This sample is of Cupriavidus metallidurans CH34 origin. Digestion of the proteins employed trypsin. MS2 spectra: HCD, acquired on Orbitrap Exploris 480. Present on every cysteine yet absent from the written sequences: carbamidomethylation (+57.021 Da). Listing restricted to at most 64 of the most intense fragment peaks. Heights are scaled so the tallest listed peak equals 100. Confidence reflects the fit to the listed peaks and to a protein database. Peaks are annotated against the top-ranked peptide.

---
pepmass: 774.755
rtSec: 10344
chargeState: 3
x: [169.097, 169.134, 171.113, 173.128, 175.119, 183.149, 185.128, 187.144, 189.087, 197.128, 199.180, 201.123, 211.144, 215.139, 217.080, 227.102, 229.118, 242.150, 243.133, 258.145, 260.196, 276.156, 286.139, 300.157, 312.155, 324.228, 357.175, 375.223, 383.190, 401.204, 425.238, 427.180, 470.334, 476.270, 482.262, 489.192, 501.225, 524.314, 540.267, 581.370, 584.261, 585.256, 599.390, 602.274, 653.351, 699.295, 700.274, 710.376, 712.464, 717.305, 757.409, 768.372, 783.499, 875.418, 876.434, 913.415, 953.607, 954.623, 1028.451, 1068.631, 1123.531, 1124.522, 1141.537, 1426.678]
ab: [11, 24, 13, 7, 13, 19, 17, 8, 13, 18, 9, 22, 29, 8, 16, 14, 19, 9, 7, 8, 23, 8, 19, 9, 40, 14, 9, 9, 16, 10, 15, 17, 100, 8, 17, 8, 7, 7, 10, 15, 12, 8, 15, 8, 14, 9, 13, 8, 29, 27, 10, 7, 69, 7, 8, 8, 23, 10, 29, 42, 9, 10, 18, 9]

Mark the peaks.
169.134 is int PV-CO, 171.113 is int GI, 183.149 is int PL-CO, 185.128 is int IA, 187.144 is y3++, 189.087 is a2, 197.128 is int PV, 201.123 is int LD-CO, 211.144 is int PL, 215.139 is int TL, 217.080 is b2, 227.102 is int EP, 229.118 is int LD, 242.150 is int GIA, 243.133 is int LE, 260.196 is y2, 286.139 is int IDG, 312.155 is int DPV, 324.228 is int PLL, 357.175 is int DGIA, 425.238 is int LDPV, 427.180 is int DPVD, 470.334 is y4, 489.192 is b5, 581.370 is y5-H2O, 584.261 is b6-H2O, 585.256 is b6-NH3, 602.274 is b6, 653.351 is int PVDLID, 699.295 is b7-H2O, 700.274 is b7-NH3, 712.464 is y6, 717.305 is b7, 783.499 is y7, 913.415 is b9, 953.607 is y9, 1028.451 is b10, 1068.631 is y10, 1123.531 is b11-H2O, 1124.522 is b11-NH3, 1141.537 is b11, 1426.678 is b14

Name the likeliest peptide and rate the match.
{"SEGNTLDPVDLIDGIALEPLLK": 0.99}

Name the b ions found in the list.
b2, b5, b6, b7, b9, b10, b11 and b14.

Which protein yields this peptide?
Valine--tRNA ligase (valS, Q1LK19), residues 553 to 574.

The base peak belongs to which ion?
The ion y4 accounts for m/z 470.334: the last 4 residues (PLLK), charge 1+.